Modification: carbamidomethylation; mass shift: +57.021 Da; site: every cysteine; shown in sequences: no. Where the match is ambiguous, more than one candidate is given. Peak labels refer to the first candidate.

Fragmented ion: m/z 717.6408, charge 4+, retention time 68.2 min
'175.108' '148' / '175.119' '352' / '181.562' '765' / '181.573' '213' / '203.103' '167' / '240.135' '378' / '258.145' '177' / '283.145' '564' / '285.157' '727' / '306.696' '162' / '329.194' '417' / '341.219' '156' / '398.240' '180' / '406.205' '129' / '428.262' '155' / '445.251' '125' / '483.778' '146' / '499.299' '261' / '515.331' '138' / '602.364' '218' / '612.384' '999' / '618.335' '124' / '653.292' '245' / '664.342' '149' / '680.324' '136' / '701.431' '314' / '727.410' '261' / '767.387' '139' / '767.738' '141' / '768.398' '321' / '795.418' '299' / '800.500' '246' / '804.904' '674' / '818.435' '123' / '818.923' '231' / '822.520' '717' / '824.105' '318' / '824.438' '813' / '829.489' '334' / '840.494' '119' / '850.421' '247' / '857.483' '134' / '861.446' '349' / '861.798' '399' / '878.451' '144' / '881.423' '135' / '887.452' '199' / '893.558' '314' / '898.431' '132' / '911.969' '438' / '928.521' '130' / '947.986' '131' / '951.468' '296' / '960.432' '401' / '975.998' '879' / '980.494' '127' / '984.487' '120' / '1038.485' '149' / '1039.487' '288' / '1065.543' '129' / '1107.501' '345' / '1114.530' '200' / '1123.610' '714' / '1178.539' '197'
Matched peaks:
- 175.119: y1+ +R
- 829.489: y8+
- 483.778: y9++ +H
- 768.398: y15++
- 818.923: y16++ +T
- 887.452: y17++ +H
- 980.494: y18++ +W
- 1065.543: y20++ +GL
- 824.105: y23+++ +GLK[Acetyl]
- 861.798: y24+++ +I
- 285.157: b2+ +NK[Acetyl]
- 398.240: b3+ +I
- 618.335: y12-NH3++
- 878.451: y17-H2O++
- 240.135: GSL-H2O internal
- 258.145: GSL internal
- 341.219: K[Acetyl]IG internal
- 824.438: y23+++ isotope
Proposed sequence: NK[Acetyl]IGLK[Acetyl]GLWHTPADQTGHGSLNVALR
Reliability: about even, 40%
Also possible: none close
Precursor neutral mass: 2866.534 Da

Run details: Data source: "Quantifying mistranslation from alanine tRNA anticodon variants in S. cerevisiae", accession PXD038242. The sample under study is from Saccharomyces cerevisiae. Sample conditions: material: cells; medium: medium lacking leucine and uracil. Peptides were produced with trypsin as the protease. The mass spectrometer used was Orbitrap Eclipse, with HCD as the fragmentation method.